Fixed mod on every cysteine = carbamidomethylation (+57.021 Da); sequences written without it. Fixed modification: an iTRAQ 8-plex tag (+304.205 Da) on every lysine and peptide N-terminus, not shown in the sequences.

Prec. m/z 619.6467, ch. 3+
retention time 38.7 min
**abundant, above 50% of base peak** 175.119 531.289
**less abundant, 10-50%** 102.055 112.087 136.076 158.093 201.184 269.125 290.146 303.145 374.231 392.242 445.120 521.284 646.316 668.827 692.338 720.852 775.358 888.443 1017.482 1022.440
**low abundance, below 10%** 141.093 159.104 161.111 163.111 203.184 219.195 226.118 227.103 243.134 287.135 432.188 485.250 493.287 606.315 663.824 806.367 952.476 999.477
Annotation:
y1 +R: 175.119
y5: 531.289
y6 +D: 646.316
y7 +E: 775.358
y8 +L: 888.443
y9 +E: 1017.482
y11(2+) +YR: 668.827
b1 +S: 392.242
b2 +E: 521.284
b5(2+) +YRE: 485.250
b7(2+) +LE: 606.315
b8(2+) +D: 663.824
b9(2+) +G: 692.338
b10(2+) +G: 720.852
y1-NH3: 158.093
y2-NH3: 287.135
y9-H2O: 999.477
b5-NH3: 952.476
a2: 493.287
internal EL: 243.134
imm. E: 102.055
imm. R-NH3: 112.087
imm. Y: 136.076
Best candidate: SEYRELEDGGLER 0.99
Elemental formula: C71[13C]7H125N22[15N]O29
Error: -1.9 ppm
Intensity explained: 71%
Backbone bonds with an ion: 10 of 12
Protein: Epoxide hydrolase 1 (Ephx1, P07687)
Protein positions: 335-347

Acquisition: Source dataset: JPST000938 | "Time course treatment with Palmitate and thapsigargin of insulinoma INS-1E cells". Sample species: Rattus rattus. Conditions of this sample: material: INS-1E insulinoma cells; strain: INS-1E. The digest was prepared with trypsin. MS2 spectra: HCD, acquired on LTQ Orbitrap Velos.